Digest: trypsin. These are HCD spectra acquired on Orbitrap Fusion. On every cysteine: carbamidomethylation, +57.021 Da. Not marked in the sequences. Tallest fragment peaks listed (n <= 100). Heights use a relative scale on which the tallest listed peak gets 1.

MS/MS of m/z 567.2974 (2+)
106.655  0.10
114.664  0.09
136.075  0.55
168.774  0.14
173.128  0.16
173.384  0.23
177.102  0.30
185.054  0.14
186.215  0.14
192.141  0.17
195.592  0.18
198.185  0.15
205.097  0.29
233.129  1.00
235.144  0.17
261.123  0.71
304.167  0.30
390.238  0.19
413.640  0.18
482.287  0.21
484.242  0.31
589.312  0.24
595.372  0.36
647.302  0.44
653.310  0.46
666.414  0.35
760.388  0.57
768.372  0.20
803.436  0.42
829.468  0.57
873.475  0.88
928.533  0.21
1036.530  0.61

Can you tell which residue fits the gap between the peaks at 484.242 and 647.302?
A residue mass of 163.063, that of tyrosine (Y), matches the observed gap of 163.060.

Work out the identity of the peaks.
{"y4": 484.242, "y5": 647.302, "y6": 760.388, "y7": 873.475, "y8": 1036.530, "b2": 261.123, "a2": 233.129, "int. YIL": 390.238, "imm Y": 136.075}

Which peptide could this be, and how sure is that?
- PYILYYSSK (99%)